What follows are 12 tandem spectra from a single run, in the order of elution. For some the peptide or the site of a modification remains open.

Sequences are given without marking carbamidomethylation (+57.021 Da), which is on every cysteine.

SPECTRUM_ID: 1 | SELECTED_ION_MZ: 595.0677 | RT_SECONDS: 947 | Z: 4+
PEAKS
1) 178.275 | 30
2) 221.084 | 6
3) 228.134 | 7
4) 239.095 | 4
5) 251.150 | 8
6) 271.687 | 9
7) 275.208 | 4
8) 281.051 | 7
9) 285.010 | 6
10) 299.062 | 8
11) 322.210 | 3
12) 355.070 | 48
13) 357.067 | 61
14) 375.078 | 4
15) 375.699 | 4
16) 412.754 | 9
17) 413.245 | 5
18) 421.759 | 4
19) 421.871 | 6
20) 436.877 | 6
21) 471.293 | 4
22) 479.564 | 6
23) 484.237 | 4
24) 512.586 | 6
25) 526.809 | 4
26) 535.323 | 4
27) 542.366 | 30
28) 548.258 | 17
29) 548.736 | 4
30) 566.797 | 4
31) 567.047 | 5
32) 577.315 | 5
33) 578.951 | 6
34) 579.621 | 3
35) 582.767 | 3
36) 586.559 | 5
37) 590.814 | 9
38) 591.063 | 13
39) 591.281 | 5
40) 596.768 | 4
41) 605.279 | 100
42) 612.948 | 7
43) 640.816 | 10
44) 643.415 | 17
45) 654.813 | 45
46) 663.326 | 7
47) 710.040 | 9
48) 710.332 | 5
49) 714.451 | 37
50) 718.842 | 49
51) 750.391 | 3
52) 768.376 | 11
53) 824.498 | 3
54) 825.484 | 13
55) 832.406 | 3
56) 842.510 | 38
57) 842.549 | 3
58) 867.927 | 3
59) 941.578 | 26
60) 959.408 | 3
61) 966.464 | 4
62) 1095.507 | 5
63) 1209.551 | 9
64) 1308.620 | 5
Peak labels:
275.208 y2
542.366 y5
271.687 y5++
643.415 y6
322.210 y6++
714.451 y7
842.510 y8
421.759 y8++
941.578 y9
471.293 y9++
535.323 y10++
566.797 y20++++
251.150 b2
750.391 b6
375.699 b6++
966.464 b8
1095.507 b9
548.258 b9++
1209.551 b10
605.279 b10++
1308.620 b11
654.813 b11++
436.877 b11+++
718.842 b12++
479.564 b12+++
768.376 b13++
512.586 b13+++
832.406 b14++
867.927 b15++
578.951 b15+++
824.498 y8-H2O
825.484 y8-NH3
412.754 y8-H2O++
413.245 y8-NH3++
526.809 y10-NH3++
596.768 b10-NH3++
710.332 b12-NH3++
590.814 precursor-NH3++++
228.134 int(VQ)
567.047 y20++++ isotope
591.063 precursor-NH3++++ isotope
Assignment: LHERVDSEENVQVQATPAVKK
Confidence: very strong, 99%
Share of listed intensity explained: 69%; Stretches of unproven order: E3-D6, S7-E8, P17-V19

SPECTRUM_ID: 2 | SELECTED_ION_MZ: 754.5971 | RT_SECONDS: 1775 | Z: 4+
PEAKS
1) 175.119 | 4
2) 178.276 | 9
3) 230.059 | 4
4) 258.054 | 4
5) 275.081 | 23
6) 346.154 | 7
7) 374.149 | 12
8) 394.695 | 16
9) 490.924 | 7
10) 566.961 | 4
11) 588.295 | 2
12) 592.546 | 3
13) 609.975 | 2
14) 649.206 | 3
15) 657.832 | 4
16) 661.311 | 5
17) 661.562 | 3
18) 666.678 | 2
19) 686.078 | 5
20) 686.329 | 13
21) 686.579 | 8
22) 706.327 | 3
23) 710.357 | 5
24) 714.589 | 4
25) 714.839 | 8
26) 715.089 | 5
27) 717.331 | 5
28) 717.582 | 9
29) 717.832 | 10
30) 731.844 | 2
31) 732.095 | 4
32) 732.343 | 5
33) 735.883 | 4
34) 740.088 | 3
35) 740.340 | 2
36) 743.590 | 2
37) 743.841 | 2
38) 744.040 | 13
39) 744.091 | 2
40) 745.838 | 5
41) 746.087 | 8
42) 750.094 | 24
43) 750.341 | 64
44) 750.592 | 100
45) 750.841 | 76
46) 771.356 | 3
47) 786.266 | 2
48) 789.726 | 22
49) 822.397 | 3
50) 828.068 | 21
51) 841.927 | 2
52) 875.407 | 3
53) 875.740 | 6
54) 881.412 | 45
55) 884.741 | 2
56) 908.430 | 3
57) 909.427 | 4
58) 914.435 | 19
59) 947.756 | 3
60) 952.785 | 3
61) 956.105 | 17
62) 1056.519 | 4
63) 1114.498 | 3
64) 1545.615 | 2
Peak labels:
175.119 y1
394.695 y6++
657.832 y11++
735.883 y12++
490.924 y12+++
566.961 y14+++
609.975 y15+++
666.678 y17+++
710.357 y18+++
744.040 y19+++
789.726 y20+++
828.068 y21+++
881.412 y22+++
661.311 y22++++
914.435 y23+++
686.078 y23++++
714.589 y24++++
275.081 b2
374.149 b3
649.206 b5
786.266 b6
1545.615 b13
1114.498 b19++
947.756 b24+++
771.356 y6-NH3
1056.519 y18-NH3++
258.054 b2-NH3
346.154 a3
750.094 precursor-H2O++++
750.341 precursor-NH3++++
661.562 y22++++ isotope
686.329 y23++++ isotope
686.579 y23++++ 2nd isotope
714.839 y24++++ isotope
715.089 y24++++ 2nd isotope
750.592 precursor-NH3++++ isotope
750.841 precursor-NH3++++ 2nd isotope
Assignment: CNVCDHTMAVEIDRGVIQEPARCER
Confidence: very strong, 99%
Share of listed intensity explained: 82%; Stretches of unproven order: A9-V10, I12-D13, G15-E19, P20-E24

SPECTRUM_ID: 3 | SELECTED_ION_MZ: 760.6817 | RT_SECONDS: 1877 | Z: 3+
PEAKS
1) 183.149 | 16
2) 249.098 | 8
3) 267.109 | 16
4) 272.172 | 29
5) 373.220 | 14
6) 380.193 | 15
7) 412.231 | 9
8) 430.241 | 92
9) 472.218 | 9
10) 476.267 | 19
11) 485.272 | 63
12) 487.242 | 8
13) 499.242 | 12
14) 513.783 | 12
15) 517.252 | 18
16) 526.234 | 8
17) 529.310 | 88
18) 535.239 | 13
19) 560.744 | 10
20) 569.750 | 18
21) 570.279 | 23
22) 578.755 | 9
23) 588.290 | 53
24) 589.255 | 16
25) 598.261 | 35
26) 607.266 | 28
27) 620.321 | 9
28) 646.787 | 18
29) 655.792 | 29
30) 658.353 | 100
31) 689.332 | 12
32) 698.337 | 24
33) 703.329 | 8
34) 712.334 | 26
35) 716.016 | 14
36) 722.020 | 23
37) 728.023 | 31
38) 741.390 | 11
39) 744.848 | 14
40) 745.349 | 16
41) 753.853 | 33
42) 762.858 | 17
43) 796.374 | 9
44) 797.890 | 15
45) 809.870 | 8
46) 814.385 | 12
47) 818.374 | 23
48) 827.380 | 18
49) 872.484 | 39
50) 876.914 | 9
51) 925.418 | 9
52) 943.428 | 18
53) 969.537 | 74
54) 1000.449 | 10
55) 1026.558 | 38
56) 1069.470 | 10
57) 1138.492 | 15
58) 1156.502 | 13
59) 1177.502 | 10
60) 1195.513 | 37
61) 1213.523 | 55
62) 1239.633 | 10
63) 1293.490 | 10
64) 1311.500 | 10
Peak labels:
272.172 y2
373.220 y3
430.241 y4
529.310 y5
658.353 y6
872.484 y8
969.537 y9
485.272 y9++
1026.558 y10
513.783 y10++
267.109 b2
380.193 b3
517.252 b4
588.290 b5
814.385 b7
943.428 b8
472.218 b8++
1000.449 b9
1311.500 b12
412.231 y4-H2O
741.390 y7-H2O
476.267 y9-H2O++
1239.633 y13-H3PO4
620.321 y13-H3PO4++
797.890 y16-H3PO4++
249.098 b2-H2O
499.242 b4-H2O
570.279 b5-H2O
796.374 b7-H2O
925.418 b8-H2O
1069.470 b10-H3PO4
535.239 b10-H3PO4++
1156.502 b11-H3PO4
578.755 b11-H3PO4++
1213.523 b12-H3PO4
1293.490 b12-H2O
607.266 b12-H3PO4++
655.792 b13-H3PO4++
712.334 b14-H3PO4++
762.858 b15-H3PO4++
827.380 b16-H3PO4++
876.914 b17-H3PO4++
728.023 precursor-H3PO4+++
Assignment: EHLHAPEEGS(ph)SGPLTEVGTPR
Confidence: strong, 95%
Competing matches: EHLHAPEEGSS(ph)GPLTEVGTPR, very weak, 5%
Localization is not certain.
Share of listed intensity explained: 75%; Stretches of unproven order: E1-H2, P6-E7, S10-S11, L14-T15, P20-R21

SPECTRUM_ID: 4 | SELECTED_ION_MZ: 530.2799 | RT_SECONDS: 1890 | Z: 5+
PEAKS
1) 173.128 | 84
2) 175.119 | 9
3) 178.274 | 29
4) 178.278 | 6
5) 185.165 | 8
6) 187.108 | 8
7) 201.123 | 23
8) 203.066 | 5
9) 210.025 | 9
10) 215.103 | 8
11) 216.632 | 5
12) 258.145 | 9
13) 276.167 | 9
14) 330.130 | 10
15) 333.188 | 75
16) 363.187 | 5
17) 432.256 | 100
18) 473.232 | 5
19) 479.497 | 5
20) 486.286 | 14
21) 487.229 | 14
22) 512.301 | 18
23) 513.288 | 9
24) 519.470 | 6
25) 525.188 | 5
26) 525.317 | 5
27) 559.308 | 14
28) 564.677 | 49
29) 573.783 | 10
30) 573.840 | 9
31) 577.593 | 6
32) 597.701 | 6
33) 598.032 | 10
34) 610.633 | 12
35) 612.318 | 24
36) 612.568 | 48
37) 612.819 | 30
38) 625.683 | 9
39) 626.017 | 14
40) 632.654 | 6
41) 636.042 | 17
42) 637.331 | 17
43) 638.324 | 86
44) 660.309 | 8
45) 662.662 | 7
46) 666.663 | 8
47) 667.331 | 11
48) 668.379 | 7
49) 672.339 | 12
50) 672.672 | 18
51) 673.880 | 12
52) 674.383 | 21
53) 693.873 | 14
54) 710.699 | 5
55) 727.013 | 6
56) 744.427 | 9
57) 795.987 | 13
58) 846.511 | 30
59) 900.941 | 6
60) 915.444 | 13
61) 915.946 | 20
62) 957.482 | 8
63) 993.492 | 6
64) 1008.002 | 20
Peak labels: none
Assignment: no peptide assigned

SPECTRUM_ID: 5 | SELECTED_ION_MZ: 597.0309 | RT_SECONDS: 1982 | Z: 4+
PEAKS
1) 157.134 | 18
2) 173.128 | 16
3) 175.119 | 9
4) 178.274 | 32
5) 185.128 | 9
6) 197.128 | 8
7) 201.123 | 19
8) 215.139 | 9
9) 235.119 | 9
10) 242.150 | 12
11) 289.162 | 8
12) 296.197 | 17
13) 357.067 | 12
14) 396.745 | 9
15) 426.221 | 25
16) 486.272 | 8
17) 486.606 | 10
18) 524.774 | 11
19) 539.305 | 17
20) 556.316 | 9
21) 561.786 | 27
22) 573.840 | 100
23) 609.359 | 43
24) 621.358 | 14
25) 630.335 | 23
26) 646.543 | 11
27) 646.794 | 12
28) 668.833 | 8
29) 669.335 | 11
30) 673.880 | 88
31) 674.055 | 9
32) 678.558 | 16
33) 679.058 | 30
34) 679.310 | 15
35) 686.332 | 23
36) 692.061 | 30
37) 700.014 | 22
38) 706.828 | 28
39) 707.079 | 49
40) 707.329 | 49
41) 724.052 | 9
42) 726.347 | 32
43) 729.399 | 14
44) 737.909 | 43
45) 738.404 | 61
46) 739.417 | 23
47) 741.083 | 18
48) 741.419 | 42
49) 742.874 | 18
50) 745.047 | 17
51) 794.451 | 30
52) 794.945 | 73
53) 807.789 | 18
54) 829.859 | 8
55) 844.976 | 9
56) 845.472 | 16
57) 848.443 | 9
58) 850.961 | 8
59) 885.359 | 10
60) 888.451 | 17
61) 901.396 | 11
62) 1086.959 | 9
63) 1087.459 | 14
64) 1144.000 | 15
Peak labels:
175.119 y1
888.451 y9
561.786 y11++
668.833 y13++
726.347 y14++
185.128 b2
157.134 a2
669.335 y13++ isotope
Assignment: ALTDLADSM(ox)DDVPHPNASAVSSR
Confidence: strong, 90%
Share of listed intensity explained: 9%; Stretches of unproven order: A1-L2, T3-M9, D11-V12, P13-H14, P15-S22

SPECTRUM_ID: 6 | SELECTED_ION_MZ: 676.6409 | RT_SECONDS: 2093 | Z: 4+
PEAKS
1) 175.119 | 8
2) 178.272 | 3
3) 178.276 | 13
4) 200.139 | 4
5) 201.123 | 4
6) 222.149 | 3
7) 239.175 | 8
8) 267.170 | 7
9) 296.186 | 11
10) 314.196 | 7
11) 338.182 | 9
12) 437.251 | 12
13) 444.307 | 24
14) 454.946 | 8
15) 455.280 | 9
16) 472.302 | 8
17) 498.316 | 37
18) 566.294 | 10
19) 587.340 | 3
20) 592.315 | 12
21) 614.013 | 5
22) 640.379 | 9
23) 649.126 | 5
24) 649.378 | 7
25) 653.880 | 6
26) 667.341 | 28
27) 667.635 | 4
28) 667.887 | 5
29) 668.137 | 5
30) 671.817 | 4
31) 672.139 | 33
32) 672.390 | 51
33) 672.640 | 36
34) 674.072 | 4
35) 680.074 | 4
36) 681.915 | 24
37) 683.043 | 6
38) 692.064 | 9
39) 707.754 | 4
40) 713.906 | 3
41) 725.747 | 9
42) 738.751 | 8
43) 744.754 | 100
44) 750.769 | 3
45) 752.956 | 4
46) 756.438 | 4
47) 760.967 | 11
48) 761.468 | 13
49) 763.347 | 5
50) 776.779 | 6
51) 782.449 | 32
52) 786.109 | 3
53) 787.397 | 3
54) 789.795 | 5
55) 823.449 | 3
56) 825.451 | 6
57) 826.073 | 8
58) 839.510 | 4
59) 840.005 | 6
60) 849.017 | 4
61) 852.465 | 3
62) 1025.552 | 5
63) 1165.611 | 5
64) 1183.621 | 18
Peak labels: none
Assignment: no peptide assigned

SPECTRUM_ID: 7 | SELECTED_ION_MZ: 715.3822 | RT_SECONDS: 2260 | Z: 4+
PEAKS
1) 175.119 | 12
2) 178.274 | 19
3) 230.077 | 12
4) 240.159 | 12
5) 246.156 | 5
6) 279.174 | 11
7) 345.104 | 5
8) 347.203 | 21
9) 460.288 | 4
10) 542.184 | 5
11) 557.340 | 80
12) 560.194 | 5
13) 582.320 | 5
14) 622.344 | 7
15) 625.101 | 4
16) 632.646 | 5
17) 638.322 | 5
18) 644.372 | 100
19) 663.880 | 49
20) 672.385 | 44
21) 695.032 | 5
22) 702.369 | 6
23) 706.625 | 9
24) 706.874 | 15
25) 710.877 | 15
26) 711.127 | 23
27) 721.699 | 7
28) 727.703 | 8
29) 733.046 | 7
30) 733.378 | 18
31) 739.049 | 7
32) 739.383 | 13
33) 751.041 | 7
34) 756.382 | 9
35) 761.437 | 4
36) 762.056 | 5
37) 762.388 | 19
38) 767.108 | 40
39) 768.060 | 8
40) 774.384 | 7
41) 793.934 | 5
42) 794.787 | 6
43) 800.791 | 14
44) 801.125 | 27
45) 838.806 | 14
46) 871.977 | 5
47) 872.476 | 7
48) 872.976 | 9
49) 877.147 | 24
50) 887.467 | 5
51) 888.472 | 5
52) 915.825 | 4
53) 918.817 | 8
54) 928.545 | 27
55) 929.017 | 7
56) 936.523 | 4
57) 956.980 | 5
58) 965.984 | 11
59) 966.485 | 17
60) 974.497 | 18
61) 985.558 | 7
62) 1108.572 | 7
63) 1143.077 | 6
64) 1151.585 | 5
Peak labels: none
Assignment: unknown

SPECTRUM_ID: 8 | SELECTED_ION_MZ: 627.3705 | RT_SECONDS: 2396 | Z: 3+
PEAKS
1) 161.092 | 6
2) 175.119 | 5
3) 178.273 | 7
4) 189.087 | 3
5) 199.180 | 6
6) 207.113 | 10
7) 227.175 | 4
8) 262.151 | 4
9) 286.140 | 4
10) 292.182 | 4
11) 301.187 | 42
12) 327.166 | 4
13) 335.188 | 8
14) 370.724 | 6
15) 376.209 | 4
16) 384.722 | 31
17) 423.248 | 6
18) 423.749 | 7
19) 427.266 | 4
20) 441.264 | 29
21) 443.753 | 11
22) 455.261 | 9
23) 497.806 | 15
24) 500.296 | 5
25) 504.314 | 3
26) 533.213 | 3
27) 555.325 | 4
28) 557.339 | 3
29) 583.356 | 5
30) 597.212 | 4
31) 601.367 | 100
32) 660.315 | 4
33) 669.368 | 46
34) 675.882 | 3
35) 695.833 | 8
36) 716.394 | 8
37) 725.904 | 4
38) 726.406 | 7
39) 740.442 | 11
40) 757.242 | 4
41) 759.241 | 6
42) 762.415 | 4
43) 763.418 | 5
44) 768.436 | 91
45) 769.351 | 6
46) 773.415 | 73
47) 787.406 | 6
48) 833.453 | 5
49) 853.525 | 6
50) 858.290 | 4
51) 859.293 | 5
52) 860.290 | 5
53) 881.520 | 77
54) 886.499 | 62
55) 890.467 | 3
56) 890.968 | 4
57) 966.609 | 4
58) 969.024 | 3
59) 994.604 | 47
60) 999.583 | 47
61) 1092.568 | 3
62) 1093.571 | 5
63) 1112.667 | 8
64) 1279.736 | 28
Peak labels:
175.119 y1
768.436 b6
384.722 b6++
881.520 b7
441.264 b7++
994.604 b8
497.806 b8++
853.525 b15++
669.368 y6-NH3
335.188 y6-NH3++
376.209 b6-NH3++
740.442 a6
966.609 a8
Assignment: NNRLRNLLTVPVIMAR
Confidence: weak, 50%
Competing matches: something else, weak, 50%

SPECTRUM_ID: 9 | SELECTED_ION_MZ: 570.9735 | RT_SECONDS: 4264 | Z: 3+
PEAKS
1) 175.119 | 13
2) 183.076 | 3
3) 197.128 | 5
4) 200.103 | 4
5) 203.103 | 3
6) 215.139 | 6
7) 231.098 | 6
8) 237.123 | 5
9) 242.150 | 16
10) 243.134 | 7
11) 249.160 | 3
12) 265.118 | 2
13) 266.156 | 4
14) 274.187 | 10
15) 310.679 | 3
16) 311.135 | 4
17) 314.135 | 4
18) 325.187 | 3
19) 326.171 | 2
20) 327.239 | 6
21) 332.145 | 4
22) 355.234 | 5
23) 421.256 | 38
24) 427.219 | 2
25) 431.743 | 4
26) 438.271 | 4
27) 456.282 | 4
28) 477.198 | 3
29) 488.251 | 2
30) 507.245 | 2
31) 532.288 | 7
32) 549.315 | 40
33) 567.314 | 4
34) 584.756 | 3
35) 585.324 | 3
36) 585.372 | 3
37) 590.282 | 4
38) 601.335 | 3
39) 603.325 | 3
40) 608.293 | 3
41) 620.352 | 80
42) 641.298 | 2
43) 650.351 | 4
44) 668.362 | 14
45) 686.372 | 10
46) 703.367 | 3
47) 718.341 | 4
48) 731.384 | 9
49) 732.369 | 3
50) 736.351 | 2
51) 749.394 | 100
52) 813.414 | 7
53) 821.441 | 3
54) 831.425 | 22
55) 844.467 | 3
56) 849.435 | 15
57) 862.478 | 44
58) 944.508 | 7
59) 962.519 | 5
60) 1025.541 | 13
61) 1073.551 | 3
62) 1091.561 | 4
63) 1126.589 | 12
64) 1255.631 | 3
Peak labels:
175.119 y1
274.187 y2
421.256 y3
549.315 y4
620.352 y5
310.679 y5++
749.394 y6
862.478 y7
431.743 y7++
1025.541 y8
1126.589 y9
1255.631 y10
242.150 b3
355.234 b4
456.282 b5
585.324 b6
686.372 b7
849.435 b8
962.519 b9
1091.561 b10
532.288 y4-NH3
603.325 y5-NH3
731.384 y6-H2O
732.369 y6-NH3
844.467 y7-H2O
438.271 b5-H2O
567.314 b6-H2O
668.362 b7-H2O
831.425 b8-H2O
944.508 b9-H2O
1073.551 b10-H2O
327.239 a4
821.441 a8
197.128 int(LT-H2O)
200.103 int(AQ)
203.103 int(TE-CO)
215.139 int(LT)
231.098 int(TE)
237.123 int(TY-CO)
243.134 int(LE)
265.118 int(TY)
314.135 int(TET-H2O)
332.145 int(TET)
507.245 int(ETYL)
Assignment: AGLLTETYLEAQFVR
Confidence: very strong, 99%
Share of listed intensity explained: 90%; Stretches of unproven order: A1-L3

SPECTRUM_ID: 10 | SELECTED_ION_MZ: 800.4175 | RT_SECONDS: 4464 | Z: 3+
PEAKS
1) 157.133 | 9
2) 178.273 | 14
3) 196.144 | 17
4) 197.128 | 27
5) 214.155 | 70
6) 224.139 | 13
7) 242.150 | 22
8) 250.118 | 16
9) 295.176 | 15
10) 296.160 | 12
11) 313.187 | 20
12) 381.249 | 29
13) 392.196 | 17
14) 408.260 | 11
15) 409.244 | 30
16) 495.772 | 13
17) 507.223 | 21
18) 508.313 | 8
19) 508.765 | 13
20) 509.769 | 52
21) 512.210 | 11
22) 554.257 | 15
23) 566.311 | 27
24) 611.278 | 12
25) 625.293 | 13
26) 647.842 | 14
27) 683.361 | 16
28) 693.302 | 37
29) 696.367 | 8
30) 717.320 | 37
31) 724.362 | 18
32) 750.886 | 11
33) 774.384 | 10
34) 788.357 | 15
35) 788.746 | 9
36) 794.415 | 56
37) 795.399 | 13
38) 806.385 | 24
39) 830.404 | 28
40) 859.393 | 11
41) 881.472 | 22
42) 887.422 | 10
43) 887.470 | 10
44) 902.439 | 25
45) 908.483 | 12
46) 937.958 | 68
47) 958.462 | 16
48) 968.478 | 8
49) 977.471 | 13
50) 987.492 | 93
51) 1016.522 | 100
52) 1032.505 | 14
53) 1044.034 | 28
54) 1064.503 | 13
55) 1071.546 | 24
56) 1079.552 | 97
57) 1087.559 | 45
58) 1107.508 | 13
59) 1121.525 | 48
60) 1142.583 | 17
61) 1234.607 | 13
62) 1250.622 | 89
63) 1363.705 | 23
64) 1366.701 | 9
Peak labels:
392.196 y3
507.223 y4
693.302 y5
806.385 y6
1016.522 y8
508.765 y8++
1087.559 y9
1250.622 y10
1363.705 y11
750.886 y12++
902.439 y15++
937.958 y16++
987.492 y17++
1044.034 y18++
1079.552 y19++
242.150 b2
313.187 b3
224.139 b2-H2O
295.176 b3-H2O
296.160 b3-NH3
408.260 b4-H2O
409.244 b4-NH3
508.313 b5-NH3
881.472 b9-H2O
509.769 b10-H2O++
566.311 b11-H2O++
647.842 b12-H2O++
1366.701 b13-NH3
683.361 b13-H2O++
214.155 a2
794.415 precursor-H2O+++
Assignment: QIAIVASTDHIYAPLLWDNMK
Confidence: very strong, 99%
Share of listed intensity explained: 67%; Stretches of unproven order: Q1-I2, S7-D9, P14-L15, N19-K21

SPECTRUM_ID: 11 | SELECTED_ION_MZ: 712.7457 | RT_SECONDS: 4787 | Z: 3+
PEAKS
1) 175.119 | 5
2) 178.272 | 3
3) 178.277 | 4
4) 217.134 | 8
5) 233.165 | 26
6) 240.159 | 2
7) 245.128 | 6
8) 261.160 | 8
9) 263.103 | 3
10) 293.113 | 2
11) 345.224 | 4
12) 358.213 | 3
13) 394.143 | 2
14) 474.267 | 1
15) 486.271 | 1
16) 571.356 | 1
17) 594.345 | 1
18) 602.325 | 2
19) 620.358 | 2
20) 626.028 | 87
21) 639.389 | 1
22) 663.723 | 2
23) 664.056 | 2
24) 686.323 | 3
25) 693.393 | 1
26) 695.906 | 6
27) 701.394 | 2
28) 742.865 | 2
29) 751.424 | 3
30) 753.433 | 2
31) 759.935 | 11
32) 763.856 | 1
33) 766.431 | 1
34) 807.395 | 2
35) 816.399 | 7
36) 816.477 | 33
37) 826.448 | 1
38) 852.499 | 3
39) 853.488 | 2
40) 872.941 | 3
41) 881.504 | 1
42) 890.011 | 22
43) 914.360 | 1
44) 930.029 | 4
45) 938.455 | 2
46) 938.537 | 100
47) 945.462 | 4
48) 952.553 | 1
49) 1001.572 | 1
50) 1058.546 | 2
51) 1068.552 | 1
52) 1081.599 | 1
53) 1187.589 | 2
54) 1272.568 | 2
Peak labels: none
Assignment: none found

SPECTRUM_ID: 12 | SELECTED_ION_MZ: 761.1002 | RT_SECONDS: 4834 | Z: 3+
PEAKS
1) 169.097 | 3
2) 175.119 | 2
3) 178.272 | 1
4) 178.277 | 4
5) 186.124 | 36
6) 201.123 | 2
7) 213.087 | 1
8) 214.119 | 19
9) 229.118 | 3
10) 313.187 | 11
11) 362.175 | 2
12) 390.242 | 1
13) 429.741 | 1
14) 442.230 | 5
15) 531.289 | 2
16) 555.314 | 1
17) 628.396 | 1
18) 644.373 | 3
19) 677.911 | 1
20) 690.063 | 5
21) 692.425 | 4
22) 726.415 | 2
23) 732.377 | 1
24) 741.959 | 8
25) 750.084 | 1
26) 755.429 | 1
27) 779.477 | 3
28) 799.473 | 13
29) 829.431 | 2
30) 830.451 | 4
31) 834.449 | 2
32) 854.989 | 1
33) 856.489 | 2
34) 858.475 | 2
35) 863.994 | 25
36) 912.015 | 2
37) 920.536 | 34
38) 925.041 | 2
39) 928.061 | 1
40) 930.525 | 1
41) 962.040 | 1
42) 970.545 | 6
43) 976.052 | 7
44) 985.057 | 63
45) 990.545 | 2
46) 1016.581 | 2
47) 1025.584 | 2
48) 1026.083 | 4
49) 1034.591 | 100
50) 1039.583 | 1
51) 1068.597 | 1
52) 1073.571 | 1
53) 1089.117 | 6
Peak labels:
628.396 y11++
692.425 y12++
741.959 y13++
799.473 y14++
863.994 y15++
920.536 y16++
985.057 y17++
1034.591 y18++
690.063 y18+++
214.119 b2
313.187 b3
442.230 b4
555.314 b5
201.123 y4-NH3++
854.989 y15-H2O++
912.015 y16-NH3++
1025.584 y18-H2O++
1026.083 y18-NH3++
732.377 b13-H2O++
186.124 a2
755.429 precursor-NH3+++
229.118 int(VE)
Assignment: NVVELEDVQEAVRLIRSAIK
Confidence: strong, 90%
Share of listed intensity explained: 83%; Stretches of unproven order: N1-V2, E10-K20

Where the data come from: The sample originates from Saccharomyces cerevisiae. Experimental condition: run type: fraction series; material: purified MCM2-7 double hexamer-Sld3/Sld7 protein complex; treatment: BS3 crosslinking; dose: 5 mM BS3; extract: tryptic peptides, size exclusion enriched crosslinked peptides; fraction: SEC fraction 8. Digest: trypsin. MS used: Orbitrap Fusion Lumos.